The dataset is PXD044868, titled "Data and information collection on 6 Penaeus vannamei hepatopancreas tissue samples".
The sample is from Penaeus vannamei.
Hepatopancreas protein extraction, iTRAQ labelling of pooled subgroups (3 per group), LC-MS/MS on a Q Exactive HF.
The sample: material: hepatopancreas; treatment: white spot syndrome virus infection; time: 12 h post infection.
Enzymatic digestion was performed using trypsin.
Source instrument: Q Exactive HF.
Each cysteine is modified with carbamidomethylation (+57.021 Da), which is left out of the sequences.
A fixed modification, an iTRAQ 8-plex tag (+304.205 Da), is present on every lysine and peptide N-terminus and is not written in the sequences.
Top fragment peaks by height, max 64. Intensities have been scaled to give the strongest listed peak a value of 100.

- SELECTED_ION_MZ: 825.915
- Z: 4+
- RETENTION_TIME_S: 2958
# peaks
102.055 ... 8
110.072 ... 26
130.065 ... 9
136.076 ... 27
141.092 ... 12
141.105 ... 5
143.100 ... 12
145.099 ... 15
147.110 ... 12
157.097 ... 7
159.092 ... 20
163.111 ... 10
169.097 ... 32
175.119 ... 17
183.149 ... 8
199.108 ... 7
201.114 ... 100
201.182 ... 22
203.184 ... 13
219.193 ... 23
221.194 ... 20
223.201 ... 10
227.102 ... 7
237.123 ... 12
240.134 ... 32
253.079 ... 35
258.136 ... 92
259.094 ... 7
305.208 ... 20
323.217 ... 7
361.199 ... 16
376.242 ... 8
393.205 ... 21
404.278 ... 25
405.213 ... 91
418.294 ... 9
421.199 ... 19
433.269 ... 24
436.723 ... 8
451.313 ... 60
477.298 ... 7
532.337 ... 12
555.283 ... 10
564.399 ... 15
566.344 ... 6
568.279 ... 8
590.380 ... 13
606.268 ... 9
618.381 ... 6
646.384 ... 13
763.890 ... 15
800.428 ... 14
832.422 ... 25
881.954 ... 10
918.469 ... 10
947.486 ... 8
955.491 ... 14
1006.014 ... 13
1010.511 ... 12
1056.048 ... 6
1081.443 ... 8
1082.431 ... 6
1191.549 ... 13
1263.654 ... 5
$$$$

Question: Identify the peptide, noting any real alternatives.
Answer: VQNWDEDVTFVHNNVVVEPEREWR, probability 0.99

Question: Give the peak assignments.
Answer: y1 175.119, y2 361.199, y6++ 436.723, y12++ 763.890, y13++ 832.422, y13+++ 555.283, y14++ 881.954, y15++ 955.491, y16++ 1006.014, b1 404.278, b2 532.337, b3 646.384, b5 947.486, b7 1191.549, a3 618.381, immonium E 102.055, immonium H 110.072, immonium W 159.092